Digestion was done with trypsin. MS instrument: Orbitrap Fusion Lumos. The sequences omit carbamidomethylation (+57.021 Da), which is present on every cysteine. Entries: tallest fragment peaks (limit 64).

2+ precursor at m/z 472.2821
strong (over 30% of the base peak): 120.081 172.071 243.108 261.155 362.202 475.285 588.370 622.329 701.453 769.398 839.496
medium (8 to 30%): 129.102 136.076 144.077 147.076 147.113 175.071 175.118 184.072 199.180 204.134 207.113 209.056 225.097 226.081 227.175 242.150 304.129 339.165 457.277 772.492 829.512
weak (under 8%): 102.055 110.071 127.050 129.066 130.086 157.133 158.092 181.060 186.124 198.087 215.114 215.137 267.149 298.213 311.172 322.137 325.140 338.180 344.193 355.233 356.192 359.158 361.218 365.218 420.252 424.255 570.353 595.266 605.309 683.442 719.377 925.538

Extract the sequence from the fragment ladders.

Precursor at m/z 472.2821 and 2+, hence neutral mass 942.550 Da.

In the y series, reading runs from the C-terminus and begins at water plus a proton (19.018):
y1 147.113: +128.095 = K
y2 204.134: +57.021 = G
y3 261.155: +57.021 = G
y4 362.202: +101.047 = T
y5 475.285: +113.083 = L/I
y6 588.370: +113.085 = L/I
y7 701.453: +113.083 = L/I
y8 772.492: +71.039 = A
y9 829.512: +57.020 = G
What is left from the last y ion to MH+: 114.04 = N

b-ion ladder, read starting at the N-terminus, from a single proton (1.007):
b2 172.071: +171.064 = possibly G + N (order not shown)
b3 243.108: +71.037 = A
b4 356.192: +113.084 = L/I

The spectrum matches NGALLLTGGK, whose calculated mass is 942.550 Da. Telling L from I takes more than these masses.

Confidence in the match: 99%
Assigned peaks:
* 129.066 = internal GA
* 129.102 = y(1)-H2O
* 130.086 = y(1)-NH3
* 144.077 = a(2)
* 147.113 = y(1)
* 172.071 = b(2)
* 186.124 = y(2)-H2O
* 199.180 = internal LL-CO
* 204.134 = y(2)
* 215.114 = a(3)
* 215.137 = internal LT
* 225.097 = b(3)-H2O
* 226.081 = b(3)-NH3
* 227.175 = internal LL
* 242.150 = internal GAL
* 243.108 = b(3)
* 261.155 = y(3)
* 298.213 = internal ALL
* 338.180 = b(4)-H2O
* 339.165 = b(4)-NH3
* 344.193 = y(4)-H2O
* 355.233 = internal GALL
* 356.192 = b(4)
* 362.202 = y(4)
* 457.277 = y(5)-H2O
* 475.285 = y(5)
* 588.370 = y(6)
* 683.442 = y(7)-H2O
* 701.453 = y(7)
* 772.492 = y(8)
* 829.512 = y(9)
Likely co-fragmented peptide: SSFFNSVR (2+), giving b(2) 175.071, y(1) 175.118, b(3) 322.137, y(3) 361.218, y(5) 622.329, y(6) 769.398